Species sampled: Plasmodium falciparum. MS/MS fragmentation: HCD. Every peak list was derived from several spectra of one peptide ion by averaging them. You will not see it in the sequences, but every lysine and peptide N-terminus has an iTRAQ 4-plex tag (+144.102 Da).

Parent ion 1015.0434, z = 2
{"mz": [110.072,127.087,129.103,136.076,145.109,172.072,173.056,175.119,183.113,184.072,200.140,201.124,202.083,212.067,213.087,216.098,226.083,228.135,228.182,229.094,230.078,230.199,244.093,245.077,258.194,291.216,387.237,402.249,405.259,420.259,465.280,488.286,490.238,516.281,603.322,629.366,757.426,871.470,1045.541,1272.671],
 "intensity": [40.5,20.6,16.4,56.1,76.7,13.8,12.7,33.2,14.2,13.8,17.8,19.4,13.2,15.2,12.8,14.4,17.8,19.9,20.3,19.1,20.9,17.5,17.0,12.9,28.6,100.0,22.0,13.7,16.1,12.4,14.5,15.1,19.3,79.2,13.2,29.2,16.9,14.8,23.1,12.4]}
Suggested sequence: LEELQNISQNILSNNR (confidence 99%)
Mods: only the fixed ones
Formula: C82[13C]3H145N26[15N]O30
Calculated mass: 2028.0722 Da
Share of listed intensity explained: 41%
Backbone bonds with an ion: 10 of 15
Order not fixed by the main ion series: S8-I11, S13-N15
What each peak is:
m/z 175.12: y1
m/z 490.24: y4
m/z 603.32: y5
m/z 1045.54: y9
m/z 1272.67: y11
m/z 258.19: b1
m/z 387.24: b2
m/z 516.28: b3
m/z 629.37: b4
m/z 757.43: b5
m/z 871.47: b6
m/z 230.20: a1
m/z 488.29: a3
m/z 145.11: tag ion